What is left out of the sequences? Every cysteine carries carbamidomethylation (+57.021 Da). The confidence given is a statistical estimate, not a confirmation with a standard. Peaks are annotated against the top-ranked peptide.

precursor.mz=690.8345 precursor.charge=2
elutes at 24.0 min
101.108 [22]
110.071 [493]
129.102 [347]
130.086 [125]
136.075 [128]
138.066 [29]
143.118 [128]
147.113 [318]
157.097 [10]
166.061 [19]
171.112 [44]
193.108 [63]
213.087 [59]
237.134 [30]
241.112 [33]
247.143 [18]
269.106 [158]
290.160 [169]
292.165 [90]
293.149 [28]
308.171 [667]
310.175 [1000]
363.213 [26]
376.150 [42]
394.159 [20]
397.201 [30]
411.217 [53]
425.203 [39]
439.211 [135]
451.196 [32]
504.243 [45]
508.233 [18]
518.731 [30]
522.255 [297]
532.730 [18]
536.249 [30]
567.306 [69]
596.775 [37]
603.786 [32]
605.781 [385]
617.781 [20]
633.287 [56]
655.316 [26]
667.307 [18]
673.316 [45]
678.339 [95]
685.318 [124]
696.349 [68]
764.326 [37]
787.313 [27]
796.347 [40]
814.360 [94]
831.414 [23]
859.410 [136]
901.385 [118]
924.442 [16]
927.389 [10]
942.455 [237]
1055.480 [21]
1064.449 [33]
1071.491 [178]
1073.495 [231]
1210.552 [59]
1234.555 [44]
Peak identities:
m/z 147.113: y1 +K
m/z 310.175: y2 +Y
m/z 425.203: y3 +D
m/z 522.255: y4 +P
m/z 685.318: y5 +Y
m/z 814.360: y6 +E
m/z 942.455: y7 +K
m/z 1073.495: y8 +M
m/z 1210.552: y9 +H
m/z 605.781: y9++
m/z 655.316: y10++ +V
m/z 171.112: b2 +AV
m/z 308.171: b3 +H
m/z 439.211: b4 +M
m/z 567.306: b5 +K
m/z 696.349: b6 +E
m/z 859.410: b7 +Y
m/z 1071.491: b9 +PD
m/z 536.249: b9++
m/z 1234.555: b10 +Y
m/z 617.781: b10++
m/z 129.102: y1-H2O
m/z 130.086: y1-NH3
m/z 292.165: y2-H2O
m/z 293.149: y2-NH3
m/z 504.243: y4-H2O
m/z 667.307: y5-H2O
m/z 796.347: y6-H2O
m/z 924.442: y7-H2O
m/z 1055.480: y8-H2O
m/z 596.775: y9-H2O++
m/z 290.160: b3-H2O
m/z 678.339: b6-H2O
m/z 143.118: a2
m/z 411.217: a4
m/z 831.414: a7
m/z 213.087: int. PD
m/z 237.134: int. VH
m/z 241.112: int. HM-CO
m/z 269.106: int. HM
m/z 376.150: int. YPD
m/z 397.201: int. HMK
m/z 101.108: imm K
m/z 110.071: imm H
m/z 136.075: imm Y
Sequences that fit:
- AVHMKEYPDYK, high
Calculated mass: 1379.6544 Da
Precursor error: +0.1 ppm
Backbone bonds with an ion: 10 of 10
From protein: Transcription factor SOX-3 (SOX3, P41225)
Protein positions: 197-207
Organism: Homo sapiens

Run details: In terms of species, the sample is from Homo sapiens. Digestion of the proteins employed trypsin. The technique used to fragment the peptides was HCD.